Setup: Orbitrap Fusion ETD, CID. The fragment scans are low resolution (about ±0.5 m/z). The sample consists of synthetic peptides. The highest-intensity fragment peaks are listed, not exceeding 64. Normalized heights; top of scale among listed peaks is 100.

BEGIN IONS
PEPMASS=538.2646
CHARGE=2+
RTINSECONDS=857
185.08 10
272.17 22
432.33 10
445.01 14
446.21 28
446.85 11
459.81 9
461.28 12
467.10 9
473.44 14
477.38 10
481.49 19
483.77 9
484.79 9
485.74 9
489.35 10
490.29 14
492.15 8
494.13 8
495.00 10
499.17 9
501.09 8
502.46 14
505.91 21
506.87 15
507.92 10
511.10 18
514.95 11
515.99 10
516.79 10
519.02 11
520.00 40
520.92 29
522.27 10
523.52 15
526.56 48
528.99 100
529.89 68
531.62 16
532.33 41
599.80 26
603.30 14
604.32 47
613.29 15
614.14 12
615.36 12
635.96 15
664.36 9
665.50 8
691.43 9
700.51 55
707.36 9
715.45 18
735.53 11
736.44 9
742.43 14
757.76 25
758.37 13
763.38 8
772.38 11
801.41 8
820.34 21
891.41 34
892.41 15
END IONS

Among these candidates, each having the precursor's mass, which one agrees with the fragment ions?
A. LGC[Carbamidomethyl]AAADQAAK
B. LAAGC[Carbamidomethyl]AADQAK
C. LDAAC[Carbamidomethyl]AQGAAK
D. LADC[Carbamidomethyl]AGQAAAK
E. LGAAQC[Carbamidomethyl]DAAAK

Answer: B
The matched b and y ions number 4 for A, 11 for B, 2 for C, 6 for D and 2 for E.

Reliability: almost certain
Fragment annotation: [(461.28, "y4"), (532.33, "y5 +A"), (603.30, "y6 +A"), (763.38, "y7 +C[Carbamidomethyl]"), (820.34, "y8 +G"), (891.41, "y9 +A"), (185.08, "b2 +LA"), (528.99, "precursor-H2O++"), (892.41, "y9 iso1")]